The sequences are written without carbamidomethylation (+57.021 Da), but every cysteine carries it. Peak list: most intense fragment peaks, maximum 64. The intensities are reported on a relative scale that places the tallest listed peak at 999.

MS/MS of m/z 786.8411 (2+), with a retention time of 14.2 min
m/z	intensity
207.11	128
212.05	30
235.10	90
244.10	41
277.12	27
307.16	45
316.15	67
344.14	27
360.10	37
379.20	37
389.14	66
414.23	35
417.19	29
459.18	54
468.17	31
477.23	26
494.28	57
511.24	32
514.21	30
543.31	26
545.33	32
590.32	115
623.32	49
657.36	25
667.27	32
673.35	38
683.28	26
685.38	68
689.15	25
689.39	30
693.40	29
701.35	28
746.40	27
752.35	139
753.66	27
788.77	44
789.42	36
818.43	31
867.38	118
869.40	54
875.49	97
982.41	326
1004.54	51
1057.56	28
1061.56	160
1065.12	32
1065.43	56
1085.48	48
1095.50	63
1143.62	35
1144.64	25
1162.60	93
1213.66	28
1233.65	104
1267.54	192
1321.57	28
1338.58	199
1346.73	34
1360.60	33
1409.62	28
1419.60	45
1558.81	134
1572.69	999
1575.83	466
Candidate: YAAGDIDDEEFTAR 99%
Intensity explained: 47% | Cleavages seen: 9 of 13 | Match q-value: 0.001 | Species: Halobacterium salinarum | Precursor neutral mass: 1571.668 Da
Ions assigned: precursor 1572.69, y8 982.41, y12 1338.58, y11 1267.54, y6 752.35, a2 207.11, y7 867.38, b2 235.10, y9 1095.50, y4 494.28, y5 623.32, int(DDE) 360.10, y12-17 1321.57, y13 1409.62

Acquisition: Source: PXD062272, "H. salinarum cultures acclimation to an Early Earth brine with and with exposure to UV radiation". The sample derives from Halobacterium salinarum NRC-1. Recorded for this sample: strain: NRC-1; material: cell envelope extract; extract: cell envelope proteins, tryptic digest. Digested with trypsin. The mass spectrometer was maXis.